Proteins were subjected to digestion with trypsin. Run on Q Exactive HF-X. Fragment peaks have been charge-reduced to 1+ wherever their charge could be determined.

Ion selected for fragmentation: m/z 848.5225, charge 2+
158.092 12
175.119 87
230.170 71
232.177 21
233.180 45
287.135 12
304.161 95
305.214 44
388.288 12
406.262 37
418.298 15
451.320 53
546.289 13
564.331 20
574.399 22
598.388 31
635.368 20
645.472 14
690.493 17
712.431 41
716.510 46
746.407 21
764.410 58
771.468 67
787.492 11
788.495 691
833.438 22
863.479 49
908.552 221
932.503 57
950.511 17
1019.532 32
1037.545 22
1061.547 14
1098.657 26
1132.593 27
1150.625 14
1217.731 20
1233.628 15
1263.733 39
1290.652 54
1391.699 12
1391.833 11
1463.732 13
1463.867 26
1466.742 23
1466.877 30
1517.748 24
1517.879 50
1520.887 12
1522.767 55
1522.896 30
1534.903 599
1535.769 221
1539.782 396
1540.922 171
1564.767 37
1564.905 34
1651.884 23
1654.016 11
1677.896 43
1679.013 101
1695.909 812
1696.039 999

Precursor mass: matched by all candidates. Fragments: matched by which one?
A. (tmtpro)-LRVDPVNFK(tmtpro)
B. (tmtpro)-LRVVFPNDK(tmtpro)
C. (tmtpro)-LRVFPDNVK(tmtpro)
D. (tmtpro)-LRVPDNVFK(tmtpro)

A, i.e. (tmtpro)-LRVDPVNFK(tmtpro). Compare the matched b and y ions: 8 for A, 3 for B, 3 for C and 5 for D.

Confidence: 0.99
Peak identities:
- intact tag, 305.214
- b1, 418.298
- y1, 451.320
- b2, 574.399
- y2, 598.388
- a3, 645.472
- y3, 712.431
- b4-NH3, 771.468
- b4, 788.495
- y5, 908.552
- b7, 1098.657
- p, 1696.039